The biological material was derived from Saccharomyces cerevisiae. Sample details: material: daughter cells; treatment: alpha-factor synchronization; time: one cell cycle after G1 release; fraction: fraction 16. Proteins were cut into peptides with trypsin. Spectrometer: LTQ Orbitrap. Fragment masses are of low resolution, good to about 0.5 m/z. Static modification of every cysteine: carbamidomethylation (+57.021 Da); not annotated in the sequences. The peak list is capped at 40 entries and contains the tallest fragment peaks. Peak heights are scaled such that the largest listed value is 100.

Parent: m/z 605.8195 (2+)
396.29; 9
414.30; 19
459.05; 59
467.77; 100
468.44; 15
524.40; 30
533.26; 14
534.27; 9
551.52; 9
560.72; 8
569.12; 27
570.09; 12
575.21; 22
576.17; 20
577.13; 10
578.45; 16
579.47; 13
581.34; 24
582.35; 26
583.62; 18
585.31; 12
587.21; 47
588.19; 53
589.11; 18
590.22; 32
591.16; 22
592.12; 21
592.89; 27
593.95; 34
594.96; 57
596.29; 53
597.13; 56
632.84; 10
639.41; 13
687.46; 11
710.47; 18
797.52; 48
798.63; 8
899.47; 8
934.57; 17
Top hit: YIHSADVLHR, probability 80%; or YIHSADVIHR, probability 15%
Identified fragments, taking the likeliest candidate: 396.29 (b3-18) | 414.30 (b3) | 467.77 (y8^2) | 524.40 (y4) | 597.13 (precursor-18^2) | 639.41 (y5) | 687.46 (b6) | 710.47 (y6) | 797.52 (y7) | 798.63 (y7 isotope) | 899.47 (b8) | 934.57 (y8)